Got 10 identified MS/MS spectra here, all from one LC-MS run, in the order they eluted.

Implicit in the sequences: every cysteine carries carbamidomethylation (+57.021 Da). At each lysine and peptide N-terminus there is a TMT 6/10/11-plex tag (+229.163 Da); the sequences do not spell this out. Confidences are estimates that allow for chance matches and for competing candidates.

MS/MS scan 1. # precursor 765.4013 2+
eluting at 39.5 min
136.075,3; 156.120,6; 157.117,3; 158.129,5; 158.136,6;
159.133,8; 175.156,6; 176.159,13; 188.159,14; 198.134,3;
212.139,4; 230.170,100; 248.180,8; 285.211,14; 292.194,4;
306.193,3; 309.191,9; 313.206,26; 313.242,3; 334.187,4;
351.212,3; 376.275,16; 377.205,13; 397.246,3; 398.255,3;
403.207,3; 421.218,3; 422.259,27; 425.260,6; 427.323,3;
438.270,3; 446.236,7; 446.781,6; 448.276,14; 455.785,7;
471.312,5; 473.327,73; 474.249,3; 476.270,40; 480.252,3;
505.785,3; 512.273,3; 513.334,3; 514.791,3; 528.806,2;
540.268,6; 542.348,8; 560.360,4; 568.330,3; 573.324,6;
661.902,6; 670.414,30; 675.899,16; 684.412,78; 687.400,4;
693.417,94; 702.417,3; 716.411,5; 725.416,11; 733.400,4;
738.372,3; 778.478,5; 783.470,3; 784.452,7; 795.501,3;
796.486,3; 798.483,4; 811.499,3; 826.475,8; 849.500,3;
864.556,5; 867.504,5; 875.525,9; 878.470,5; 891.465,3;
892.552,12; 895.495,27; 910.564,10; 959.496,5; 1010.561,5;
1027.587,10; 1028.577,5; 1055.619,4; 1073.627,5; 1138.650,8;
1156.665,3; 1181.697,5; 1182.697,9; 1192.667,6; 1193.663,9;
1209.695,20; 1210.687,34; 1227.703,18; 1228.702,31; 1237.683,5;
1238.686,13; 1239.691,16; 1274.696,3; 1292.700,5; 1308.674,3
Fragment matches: 376.275 -> y1 | 473.327 -> y2 | 377.205 -> b1 | 540.268 -> b2 | 542.348 -> y3-H3PO4 | 795.501 -> y5-H3PO4 | 398.255 -> y5-H3PO4 2+ | 892.552 -> y6-H3PO4 | 446.781 -> y6-H3PO4 2+ | 1055.619 -> y7-H3PO4 | 476.270 -> b2-CH4SO | 573.324 -> b3-CH4SO | 826.475 -> b5-CH4SO | 959.496 -> b6-H3PO4 | 480.252 -> b6-H3PO4 2+ | 512.273 -> a2 | 716.411 -> parent-H3PO4 2+ | 733.400 -> parent-CH4SO 2+ | 136.075 -> Imm-Y | 230.170 -> whole tag
Proposed sequence: M[+15.9949]YPPRS[+79.9663]PK
Certainty: 90%
Mass error: +0.1 ppm

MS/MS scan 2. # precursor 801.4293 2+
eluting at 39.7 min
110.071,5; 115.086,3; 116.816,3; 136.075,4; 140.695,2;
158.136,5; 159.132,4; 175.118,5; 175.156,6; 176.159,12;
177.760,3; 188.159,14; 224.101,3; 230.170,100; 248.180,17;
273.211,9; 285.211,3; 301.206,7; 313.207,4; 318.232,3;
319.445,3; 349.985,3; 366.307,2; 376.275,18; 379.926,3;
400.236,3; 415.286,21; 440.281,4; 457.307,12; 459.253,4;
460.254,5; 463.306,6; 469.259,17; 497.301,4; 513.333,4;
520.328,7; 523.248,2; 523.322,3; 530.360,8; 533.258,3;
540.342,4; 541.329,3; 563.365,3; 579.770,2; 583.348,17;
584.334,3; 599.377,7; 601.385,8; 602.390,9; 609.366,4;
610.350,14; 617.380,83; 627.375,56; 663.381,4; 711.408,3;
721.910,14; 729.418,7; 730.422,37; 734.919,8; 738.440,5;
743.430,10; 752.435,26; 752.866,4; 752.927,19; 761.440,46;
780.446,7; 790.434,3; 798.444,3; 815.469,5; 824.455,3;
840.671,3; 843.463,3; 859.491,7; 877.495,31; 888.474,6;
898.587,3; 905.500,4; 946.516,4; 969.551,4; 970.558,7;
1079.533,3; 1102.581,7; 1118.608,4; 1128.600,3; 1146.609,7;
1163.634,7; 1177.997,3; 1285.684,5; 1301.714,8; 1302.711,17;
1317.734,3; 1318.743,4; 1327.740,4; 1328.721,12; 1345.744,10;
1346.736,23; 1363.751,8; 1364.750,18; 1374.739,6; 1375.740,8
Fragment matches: 376.275 -> y1 | 463.306 -> y2 | 520.328 -> y3 | 617.380 -> y4 | 780.446 -> y5 | 877.495 -> y6 | 301.206 -> b1 | 457.307 -> b2 | 859.491 -> y6-H2O | 946.516 -> y7-H3PO4 | 440.281 -> b2-NH3 | 540.342 -> b3-H2O | 541.329 -> b3-NH3 | 627.375 -> b4-H3PO4 | 1128.600 -> b9-H3PO4 | 273.211 -> a1 | 530.360 -> a3 | 752.435 -> parent-H3PO4 2+ | 136.075 -> Imm-Y | 230.170 -> whole tag
Proposed sequence: ARTS[+79.9663]PYPGSK
Certainty: 98%
Mass error: +3.8 ppm

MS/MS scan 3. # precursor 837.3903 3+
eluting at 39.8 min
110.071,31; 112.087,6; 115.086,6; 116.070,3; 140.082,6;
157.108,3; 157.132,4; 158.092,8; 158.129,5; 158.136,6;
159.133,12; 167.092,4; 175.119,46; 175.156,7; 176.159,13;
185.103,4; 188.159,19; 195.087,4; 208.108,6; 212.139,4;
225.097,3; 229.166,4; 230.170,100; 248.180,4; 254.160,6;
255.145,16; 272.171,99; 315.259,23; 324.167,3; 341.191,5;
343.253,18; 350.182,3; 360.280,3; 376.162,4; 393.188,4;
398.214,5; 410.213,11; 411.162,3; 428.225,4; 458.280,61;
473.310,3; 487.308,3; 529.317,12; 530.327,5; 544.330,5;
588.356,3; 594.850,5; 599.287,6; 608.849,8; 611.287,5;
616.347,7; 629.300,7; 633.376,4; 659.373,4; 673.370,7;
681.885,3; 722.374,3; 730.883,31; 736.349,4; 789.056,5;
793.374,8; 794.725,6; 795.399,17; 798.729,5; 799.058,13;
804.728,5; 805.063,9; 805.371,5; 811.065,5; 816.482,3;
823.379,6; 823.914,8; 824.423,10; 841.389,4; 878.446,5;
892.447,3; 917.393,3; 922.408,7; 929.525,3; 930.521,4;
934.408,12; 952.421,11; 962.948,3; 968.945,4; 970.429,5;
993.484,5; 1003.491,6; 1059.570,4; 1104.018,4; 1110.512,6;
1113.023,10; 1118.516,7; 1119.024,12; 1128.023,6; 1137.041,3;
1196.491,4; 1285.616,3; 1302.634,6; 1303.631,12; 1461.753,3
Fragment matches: 175.119 -> y1 | 272.171 -> y2 | 343.253 -> b1 | 458.280 -> b2 | 529.317 -> b3 | 616.347 -> b4 | 487.308 -> b5 2+ | 544.330 -> b6 2+ | 608.849 -> b7 2+ | 673.370 -> b8 2+ | 730.883 -> b9 2+ | 795.399 -> b10 2+ | 823.914 -> b11 2+ | 892.447 -> b12 2+ | 157.108 -> y1-H2O | 158.092 -> y1-NH3 | 254.160 -> y2-H2O | 255.145 -> y2-NH3 | 341.191 -> y3-H3PO4 | 428.225 -> y4-H3PO4 | 629.300 -> y6-H3PO4 | 823.379 -> y8-H3PO4 | 952.421 -> y9-H3PO4 | 1196.491 -> y11-H3PO4 | 722.374 -> b9-NH3 2+ | 315.259 -> a1 | 588.356 -> a4 | 804.728 -> parent-H3PO4 3+ | 167.092 -> int GH-CO | 195.087 -> int GH | 225.097 -> int HS | 411.162 -> int EGHS | 110.071 -> Imm-H | 112.087 -> Imm-R-NH3 | 230.170 -> whole tag | 805.063 -> parent-H3PO4 3+ M+1 | 824.423 -> b11 2+ M+1
Proposed sequence: IDASKNEEDEGHSNSS[+79.9663]PR
Certainty: 98%
Mass error: +0.1 ppm

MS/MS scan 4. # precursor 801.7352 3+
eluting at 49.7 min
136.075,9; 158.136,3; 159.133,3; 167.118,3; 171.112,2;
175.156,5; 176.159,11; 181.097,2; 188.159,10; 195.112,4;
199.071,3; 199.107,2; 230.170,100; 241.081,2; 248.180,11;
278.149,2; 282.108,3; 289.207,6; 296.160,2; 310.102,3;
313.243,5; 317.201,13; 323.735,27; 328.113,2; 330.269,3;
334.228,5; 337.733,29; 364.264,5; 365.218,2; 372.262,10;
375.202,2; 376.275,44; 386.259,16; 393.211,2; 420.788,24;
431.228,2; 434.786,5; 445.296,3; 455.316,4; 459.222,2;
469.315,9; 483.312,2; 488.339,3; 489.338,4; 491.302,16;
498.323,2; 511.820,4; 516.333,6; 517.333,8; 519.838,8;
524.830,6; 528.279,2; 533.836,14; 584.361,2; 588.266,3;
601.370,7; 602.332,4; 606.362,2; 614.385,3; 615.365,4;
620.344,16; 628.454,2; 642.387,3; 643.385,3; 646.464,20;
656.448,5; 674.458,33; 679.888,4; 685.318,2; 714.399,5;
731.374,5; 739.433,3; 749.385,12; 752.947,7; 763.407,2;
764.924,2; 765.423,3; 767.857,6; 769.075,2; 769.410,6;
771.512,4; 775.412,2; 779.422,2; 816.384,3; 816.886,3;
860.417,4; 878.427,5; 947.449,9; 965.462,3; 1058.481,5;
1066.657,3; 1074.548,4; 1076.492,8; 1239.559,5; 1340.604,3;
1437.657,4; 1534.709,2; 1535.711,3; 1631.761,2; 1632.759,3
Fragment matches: 376.275 -> y1 | 491.302 -> y2 | 620.344 -> y3 | 749.385 -> y4 | 878.427 -> y5 | 317.201 -> b1 | 674.458 -> b2 | 337.733 -> b2 2+ | 771.512 -> b3 | 386.259 -> b3 2+ | 434.786 -> b4 2+ | 483.312 -> b5 2+ | 1066.657 -> b6 | 533.836 -> b6 2+ | 615.365 -> b7 2+ | 679.888 -> b8 2+ | 602.332 -> y3-H2O | 731.374 -> y4-H2O | 860.417 -> y5-H2O | 947.449 -> y6-H3PO4 | 1076.492 -> y7-H3PO4 | 1239.559 -> y8-H3PO4 | 1340.604 -> y9-H3PO4 | 1437.657 -> y10-H3PO4 | 1534.709 -> y11-H3PO4 | 767.857 -> y11-H3PO4 2+ | 1631.761 -> y12-H3PO4 | 816.384 -> y12-H3PO4 2+ | 656.448 -> b2-H2O | 524.830 -> b6-H2O 2+ | 606.362 -> b7-H2O 2+ | 714.399 -> b9-H3PO4 2+ | 289.207 -> a1 | 646.464 -> a2 | 769.075 -> parent-H3PO4 3+ | 167.118 -> int PP-CO | 171.112 -> int PT-CO | 181.097 -> int PT-H2O | 195.112 -> int PP | 199.107 -> int PT | 278.149 -> int PPT-H2O | 296.160 -> int PPT | 393.211 -> int PPPT | 455.316 -> int KP | 459.222 -> int PPTY | 588.266 -> int PPTYE | 685.318 -> int PPPTYE | 136.075 -> Imm-Y | 230.170 -> whole tag | 769.410 -> parent-H3PO4 3+ M+1 | 816.886 -> y12-H3PO4 2+ M+1 | 1535.711 -> y11-H3PO4 M+1 | 1632.759 -> y12-H3PO4 M+1
Proposed sequence: SKPPPTYES[+79.9663]EEEDK
Certainty: 99%
Mass error: -1.0 ppm

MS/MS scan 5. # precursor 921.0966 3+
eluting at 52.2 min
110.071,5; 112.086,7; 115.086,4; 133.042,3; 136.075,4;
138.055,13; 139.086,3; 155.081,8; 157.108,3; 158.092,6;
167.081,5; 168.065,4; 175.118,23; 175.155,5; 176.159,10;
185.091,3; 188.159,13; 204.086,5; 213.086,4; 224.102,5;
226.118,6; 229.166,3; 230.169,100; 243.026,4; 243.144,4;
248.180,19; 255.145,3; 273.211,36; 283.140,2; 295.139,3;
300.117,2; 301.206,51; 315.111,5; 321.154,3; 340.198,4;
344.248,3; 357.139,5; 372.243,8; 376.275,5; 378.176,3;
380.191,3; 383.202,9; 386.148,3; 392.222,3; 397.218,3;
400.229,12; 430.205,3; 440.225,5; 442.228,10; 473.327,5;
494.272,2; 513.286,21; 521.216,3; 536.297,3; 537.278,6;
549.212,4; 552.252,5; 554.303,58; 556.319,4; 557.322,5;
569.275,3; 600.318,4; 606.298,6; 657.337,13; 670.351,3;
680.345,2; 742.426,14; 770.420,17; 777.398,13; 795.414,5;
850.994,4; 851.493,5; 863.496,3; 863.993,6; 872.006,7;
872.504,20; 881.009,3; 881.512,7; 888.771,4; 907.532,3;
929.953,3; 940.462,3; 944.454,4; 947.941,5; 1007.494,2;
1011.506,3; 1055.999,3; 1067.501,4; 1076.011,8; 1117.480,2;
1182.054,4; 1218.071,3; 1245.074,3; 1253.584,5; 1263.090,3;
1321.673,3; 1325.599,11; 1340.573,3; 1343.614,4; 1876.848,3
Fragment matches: 175.118 -> y1 | 400.229 -> y4 | 554.303 -> y6 | 301.206 -> b1 | 513.286 -> b3 | 600.318 -> b4 | 657.337 -> b5 | 770.420 -> b6 | 157.108 -> y1-H2O | 158.092 -> y1-NH3 | 383.202 -> y4-NH3 | 440.225 -> y5-NH3 | 537.278 -> y6-NH3 | 680.345 -> y8-H3PO4 | 777.398 -> y9-H3PO4 | 940.462 -> y10-H3PO4 | 1011.506 -> y11-H3PO4 | 1325.599 -> y14-H3PO4 | 1076.011 -> y24-H3PO4 2+ | 1182.054 -> y26-H3PO4 2+ | 1321.673 -> b13-NH3 | 273.211 -> a1 | 742.426 -> a6 | 155.081 -> int PG | 167.081 -> int PS-H2O | 185.091 -> int PS | 213.086 -> int PD | 226.118 -> int PGA | 283.140 -> int GPGA | 300.117 -> int PDS | 315.111 -> int PGC | 357.139 -> int PDSG | 380.191 -> int PGPGA | 386.148 -> int PGCA | 549.212 -> int PGCAY | 112.086 -> Imm-R-NH3 | 133.042 -> Imm-C(cam) | 136.075 -> Imm-Y | 230.169 -> whole tag
Proposed sequence: APDSGLPSGGGGRPGCAYPGS[+79.9663]PGPGAR
Certainty: 98%
Mass error: +1.4 ppm

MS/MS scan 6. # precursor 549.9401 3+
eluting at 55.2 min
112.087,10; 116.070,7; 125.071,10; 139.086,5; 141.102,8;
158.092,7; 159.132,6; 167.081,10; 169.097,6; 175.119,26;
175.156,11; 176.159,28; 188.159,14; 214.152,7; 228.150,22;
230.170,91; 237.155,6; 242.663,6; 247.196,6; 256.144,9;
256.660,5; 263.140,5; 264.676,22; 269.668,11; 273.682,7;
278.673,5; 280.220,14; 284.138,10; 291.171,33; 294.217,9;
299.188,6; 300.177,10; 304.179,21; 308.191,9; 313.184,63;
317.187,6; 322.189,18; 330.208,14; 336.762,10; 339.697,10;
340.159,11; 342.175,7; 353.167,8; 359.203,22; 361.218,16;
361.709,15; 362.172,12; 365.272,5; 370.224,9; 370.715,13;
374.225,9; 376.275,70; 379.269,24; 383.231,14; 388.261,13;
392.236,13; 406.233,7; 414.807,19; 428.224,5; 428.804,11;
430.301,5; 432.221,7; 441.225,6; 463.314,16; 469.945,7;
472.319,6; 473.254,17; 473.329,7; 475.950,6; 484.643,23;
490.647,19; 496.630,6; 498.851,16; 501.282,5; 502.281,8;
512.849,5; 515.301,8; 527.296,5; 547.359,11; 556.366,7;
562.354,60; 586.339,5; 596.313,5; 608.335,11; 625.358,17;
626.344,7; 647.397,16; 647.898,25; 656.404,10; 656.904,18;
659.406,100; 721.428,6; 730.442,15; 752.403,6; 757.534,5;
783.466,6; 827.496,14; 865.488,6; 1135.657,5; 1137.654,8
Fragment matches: 376.275 -> y1 | 562.354 -> y2 | 659.406 -> y3 | 330.208 -> y3 2+ | 730.442 -> y4 | 827.496 -> y5 | 228.150 -> b2-H3PO4 2+ | 278.673 -> b3-H3PO4 2+ | 362.172 -> b4-H3PO4 2+ | 112.087 -> Imm-R-NH3 | 230.170 -> whole tag
Proposed sequence: S[+79.9663]RTS[+79.9663]PAPWK
Certainty: 90%
Could also be: SRT[+79.9663]S[+79.9663]PAPWK 5%
The fragments leave the site open.
Mass error: -0.2 ppm

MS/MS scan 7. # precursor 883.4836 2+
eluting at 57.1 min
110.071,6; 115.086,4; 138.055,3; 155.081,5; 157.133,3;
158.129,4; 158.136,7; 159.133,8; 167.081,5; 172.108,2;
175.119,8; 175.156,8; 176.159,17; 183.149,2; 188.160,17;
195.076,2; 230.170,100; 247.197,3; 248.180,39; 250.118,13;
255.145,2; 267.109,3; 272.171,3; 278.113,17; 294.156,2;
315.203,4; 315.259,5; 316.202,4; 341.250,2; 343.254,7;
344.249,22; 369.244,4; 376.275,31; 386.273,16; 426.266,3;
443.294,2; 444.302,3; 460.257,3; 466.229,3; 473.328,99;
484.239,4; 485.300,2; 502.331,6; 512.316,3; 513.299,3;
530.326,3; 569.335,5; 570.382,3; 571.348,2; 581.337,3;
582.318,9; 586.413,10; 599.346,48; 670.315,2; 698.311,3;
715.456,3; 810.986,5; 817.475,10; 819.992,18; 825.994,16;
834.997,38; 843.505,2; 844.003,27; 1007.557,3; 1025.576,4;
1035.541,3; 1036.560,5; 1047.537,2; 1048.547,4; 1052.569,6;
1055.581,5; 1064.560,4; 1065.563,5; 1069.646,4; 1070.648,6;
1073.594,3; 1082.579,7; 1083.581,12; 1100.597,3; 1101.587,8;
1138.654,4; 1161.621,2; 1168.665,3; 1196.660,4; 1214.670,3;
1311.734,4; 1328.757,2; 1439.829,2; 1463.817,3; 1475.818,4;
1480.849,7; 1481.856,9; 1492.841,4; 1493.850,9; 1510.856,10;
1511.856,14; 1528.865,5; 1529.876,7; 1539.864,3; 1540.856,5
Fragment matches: 376.275 -> y1 | 473.328 -> y2 | 586.413 -> y3 | 715.456 -> y4 | 1069.646 -> y8 | 386.273 -> b1 | 443.294 -> b2 | 530.326 -> b3 | 426.266 -> b2-NH3 | 512.316 -> b3-H2O | 513.299 -> b3-NH3 | 599.346 -> b4-H3PO4 | 1082.579 -> b9-H3PO4 | 502.331 -> a3 | 484.239 -> int PGSLE | 230.170 -> whole tag
Proposed sequence: RGSS[+79.9663]PGSLEIPK
Certainty: 98%
Mass error: -0.8 ppm

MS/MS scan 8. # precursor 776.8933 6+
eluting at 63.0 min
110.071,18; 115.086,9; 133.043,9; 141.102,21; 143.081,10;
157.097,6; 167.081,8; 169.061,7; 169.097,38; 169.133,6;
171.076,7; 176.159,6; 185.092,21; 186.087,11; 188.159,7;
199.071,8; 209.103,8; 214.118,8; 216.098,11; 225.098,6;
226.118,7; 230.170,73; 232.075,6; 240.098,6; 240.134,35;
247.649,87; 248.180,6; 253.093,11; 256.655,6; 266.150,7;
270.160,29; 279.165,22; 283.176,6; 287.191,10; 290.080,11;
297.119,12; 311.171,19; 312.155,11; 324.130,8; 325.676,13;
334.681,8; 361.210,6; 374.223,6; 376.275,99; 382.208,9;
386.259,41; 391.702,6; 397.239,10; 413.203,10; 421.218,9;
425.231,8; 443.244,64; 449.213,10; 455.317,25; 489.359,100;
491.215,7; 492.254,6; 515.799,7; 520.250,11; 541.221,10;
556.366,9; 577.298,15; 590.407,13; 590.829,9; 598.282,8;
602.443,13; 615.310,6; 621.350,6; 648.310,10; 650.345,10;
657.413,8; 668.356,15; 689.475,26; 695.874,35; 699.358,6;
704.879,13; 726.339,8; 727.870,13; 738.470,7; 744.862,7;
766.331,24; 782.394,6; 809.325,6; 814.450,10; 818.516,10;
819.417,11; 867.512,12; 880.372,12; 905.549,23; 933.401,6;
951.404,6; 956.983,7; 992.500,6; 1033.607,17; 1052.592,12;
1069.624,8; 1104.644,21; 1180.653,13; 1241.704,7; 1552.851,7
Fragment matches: 376.275 -> y1 | 489.359 -> y2 | 602.443 -> y3 | 689.475 -> y4 | 818.516 -> y5 | 905.549 -> y6 | 1033.607 -> y7 | 1104.644 -> y8 | 1241.704 -> y9 | 621.350 -> y9 2+ | 1552.851 -> y12 | 956.983 -> y15 2+ | 992.500 -> y16 2+ | 287.191 -> b1 | 374.223 -> b2 | 541.221 -> b3 | 766.331 -> b5 | 880.372 -> b6 | 819.417 -> b11 2+ | 443.244 -> b3-H3PO4 | 668.356 -> b5-H3PO4 | 782.394 -> b6-H3PO4 | 214.118 -> int AAA | 240.134 -> int PAA | 311.171 -> int PAAA | 312.155 -> int PVD | 324.130 -> int DHA | 382.208 -> int PAAAA | 413.203 -> int PSVE | 449.213 -> int PVDH | 520.250 -> int PVDHA | 556.366 -> int TPK | 598.282 -> int PSVEGQ | 648.310 -> int PVDHAQ | 657.413 -> int TTPK | 738.470 -> int PKPSV | 867.512 -> int PKPSVE | 110.071 -> Imm-H | 133.043 -> Imm-C(cam) | 230.170 -> whole tag
Proposed sequence: GSS[+79.9663]PQNTTTPKPSVEGQQPAAAAACEPVDHAQSESILK
Certainty: 90%
Mass error: +0.3 ppm

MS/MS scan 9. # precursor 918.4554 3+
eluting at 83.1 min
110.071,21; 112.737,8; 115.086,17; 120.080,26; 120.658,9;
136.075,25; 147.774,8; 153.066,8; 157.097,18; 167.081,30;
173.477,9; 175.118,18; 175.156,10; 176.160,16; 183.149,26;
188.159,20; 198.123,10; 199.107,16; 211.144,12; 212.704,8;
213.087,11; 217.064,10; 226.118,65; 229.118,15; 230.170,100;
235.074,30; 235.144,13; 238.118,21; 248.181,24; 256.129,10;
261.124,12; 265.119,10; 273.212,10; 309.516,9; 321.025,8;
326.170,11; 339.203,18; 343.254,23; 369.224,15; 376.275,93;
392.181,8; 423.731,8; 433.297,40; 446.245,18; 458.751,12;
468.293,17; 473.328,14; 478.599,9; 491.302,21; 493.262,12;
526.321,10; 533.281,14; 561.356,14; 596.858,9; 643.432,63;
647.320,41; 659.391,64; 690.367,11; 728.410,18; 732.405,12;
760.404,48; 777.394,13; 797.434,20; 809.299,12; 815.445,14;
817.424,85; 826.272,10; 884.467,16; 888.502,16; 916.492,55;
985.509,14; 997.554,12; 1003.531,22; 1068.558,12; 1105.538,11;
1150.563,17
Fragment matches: 376.275 -> y1 | 491.302 -> y2 | 659.391 -> y4 | 446.245 -> b2 | 533.281 -> b3 | 647.320 -> b5 | 760.404 -> b6 | 817.424 -> b7 | 916.492 -> b8 | 1003.531 -> b9 | 1150.563 -> b10 | 728.410 -> y5-H3PO4 | 815.445 -> y6-H3PO4 | 985.509 -> b9-H2O | 732.405 -> a6 | 888.502 -> a8 | 392.181 -> int VEY | 136.075 -> Imm-Y | 230.170 -> whole tag
Proposed sequence: SESGGLGVSM[+15.9949]VEYVLSSS[+79.9663]PADK
Certainty: 85%
Could also be: SESGGLGVSM[+15.9949]VEYVLSS[+79.9663]SPADK 5%
The fragments leave the site open.
Mass error: +5.8 ppm

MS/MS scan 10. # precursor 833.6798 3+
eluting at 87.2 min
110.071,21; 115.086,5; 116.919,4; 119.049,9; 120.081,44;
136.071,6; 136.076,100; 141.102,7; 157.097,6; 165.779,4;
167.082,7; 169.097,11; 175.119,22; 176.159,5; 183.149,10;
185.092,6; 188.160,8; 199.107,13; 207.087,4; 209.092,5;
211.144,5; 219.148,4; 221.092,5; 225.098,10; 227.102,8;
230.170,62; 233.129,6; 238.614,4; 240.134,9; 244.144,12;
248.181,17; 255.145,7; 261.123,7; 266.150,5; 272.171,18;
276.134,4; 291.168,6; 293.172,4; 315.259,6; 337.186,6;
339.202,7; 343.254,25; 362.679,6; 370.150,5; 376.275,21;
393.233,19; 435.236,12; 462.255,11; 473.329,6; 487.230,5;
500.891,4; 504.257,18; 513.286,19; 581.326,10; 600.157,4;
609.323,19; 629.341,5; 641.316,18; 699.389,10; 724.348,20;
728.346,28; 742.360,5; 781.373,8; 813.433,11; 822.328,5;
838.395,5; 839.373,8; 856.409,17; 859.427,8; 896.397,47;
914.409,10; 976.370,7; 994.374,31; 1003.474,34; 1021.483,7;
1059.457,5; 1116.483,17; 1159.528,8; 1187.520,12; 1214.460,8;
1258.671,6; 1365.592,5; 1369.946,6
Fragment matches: 175.119 -> y1 | 272.171 -> y2 | 435.236 -> y3 | 370.150 -> y5 2+ | 393.233 -> b1 | 822.328 -> b4 | 994.374 -> b6 | 1214.460 -> b8 | 255.145 -> y2-NH3 | 504.257 -> y4-H3PO4 | 641.316 -> y5-H3PO4 | 728.346 -> y6-H3PO4 | 856.409 -> y7-H3PO4 | 1003.474 -> y8-H3PO4 | 462.255 -> b2-H3PO4 | 609.323 -> b3-H3PO4 | 724.348 -> b4-H3PO4 | 781.373 -> b5-H3PO4 | 896.397 -> b6-H3PO4 | 976.370 -> b6-H2O | 1059.457 -> b7-H3PO4 | 1116.483 -> b8-H3PO4 | 1187.520 -> b9-H3PO4 | 207.087 -> int SH-H2O | 221.092 -> int YG | 225.098 -> int SH | 233.129 -> int YP-CO | 261.123 -> int YP | 276.134 -> int FQ | 110.071 -> Imm-H | 120.081 -> Imm-F | 136.076 -> Imm-Y | 230.170 -> whole tag
Proposed sequence: YS[+79.9663]FDGDYGALFQSHS[+79.9663]YPR
Certainty: 99%
Mass error: -0.3 ppm

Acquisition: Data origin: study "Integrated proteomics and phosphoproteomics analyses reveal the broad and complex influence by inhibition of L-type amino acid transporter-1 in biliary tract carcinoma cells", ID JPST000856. Biological source: Homo sapiens. enzyme=trypsin. Note that the instrument was Q Exactive.